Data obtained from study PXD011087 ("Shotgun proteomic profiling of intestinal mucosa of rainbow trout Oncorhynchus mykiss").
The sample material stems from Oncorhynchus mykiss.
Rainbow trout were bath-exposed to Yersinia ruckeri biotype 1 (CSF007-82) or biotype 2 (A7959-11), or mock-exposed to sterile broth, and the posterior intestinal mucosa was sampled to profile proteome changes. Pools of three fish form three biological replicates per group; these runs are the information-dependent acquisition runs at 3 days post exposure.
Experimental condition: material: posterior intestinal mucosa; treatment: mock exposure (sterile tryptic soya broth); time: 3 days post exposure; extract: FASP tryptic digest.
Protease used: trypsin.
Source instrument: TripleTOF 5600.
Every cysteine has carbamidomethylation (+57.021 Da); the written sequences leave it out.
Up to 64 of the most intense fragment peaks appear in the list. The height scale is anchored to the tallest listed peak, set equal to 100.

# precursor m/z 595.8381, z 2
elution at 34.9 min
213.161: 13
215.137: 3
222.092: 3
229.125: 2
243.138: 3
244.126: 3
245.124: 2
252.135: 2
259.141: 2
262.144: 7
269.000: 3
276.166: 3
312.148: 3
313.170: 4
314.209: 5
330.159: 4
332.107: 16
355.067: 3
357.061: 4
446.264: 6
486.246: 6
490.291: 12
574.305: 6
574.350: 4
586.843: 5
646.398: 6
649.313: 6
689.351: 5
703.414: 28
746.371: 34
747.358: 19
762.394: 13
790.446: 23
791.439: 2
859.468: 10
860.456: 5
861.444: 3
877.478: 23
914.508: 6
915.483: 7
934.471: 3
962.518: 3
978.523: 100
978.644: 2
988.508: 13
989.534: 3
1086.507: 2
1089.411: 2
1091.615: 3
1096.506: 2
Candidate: VITSSGGVTITR (99%)
PTMs: none
Elemental formula: C50H91N15O18
Calculated monoisotopic mass: 1189.6667 Da
Precursor mass error: -4.2 ppm
Explained intensity: 51%
Bonds covered: 7 of 11
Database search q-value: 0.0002
Protein match: Procollagen, type V, alpha 1 (LOC110522815, A0A8K9V6B8)
Position in protein: 423-434
Precursor neutral mass: 1189.662 Da
Stretches of unproven order: G7-I10, T11-R12
Fragment assignments:
213.161: 13 (b2)
215.137: 3 (?)
222.092: 3 (?)
229.125: 2 (?)
243.138: 3 (?)
244.126: 3 (?)
245.124: 2 (?)
252.135: 2 (?)
259.141: 2 (y2-NH3)
262.144: 7 (?)
269.000: 3 (?)
276.166: 3 (y2)
312.148: 3 (?)
313.170: 4 (?)
314.209: 5 (b3)
330.159: 4 (?)
332.107: 16 (?)
355.067: 3 (?)
357.061: 4 (?)
446.264: 6 (?)
486.246: 6 (?)
490.291: 12 (?)
574.305: 6 (?)
574.350: 4 (?)
586.843: 5 (p-H2O++)
646.398: 6 (y6)
649.313: 6 (?)
689.351: 5 (?)
703.414: 28 (y7)
746.371: 34 (?)
747.358: 19 (?)
762.394: 13 (?)
790.446: 23 (y8)
791.439: 2 (?)
859.468: 10 (y9-H2O)
860.456: 5 (y9-NH3)
861.444: 3 (?)
877.478: 23 (y9)
914.508: 6 (?)
915.483: 7 (?)
934.471: 3 (?)
962.518: 3 (?)
978.523: 100 (y10)
978.644: 2 (?)
988.508: 13 (?)
989.534: 3 (?)
1086.507: 2 (?)
1089.411: 2 (?)
1091.615: 3 (y11)
1096.506: 2 (?)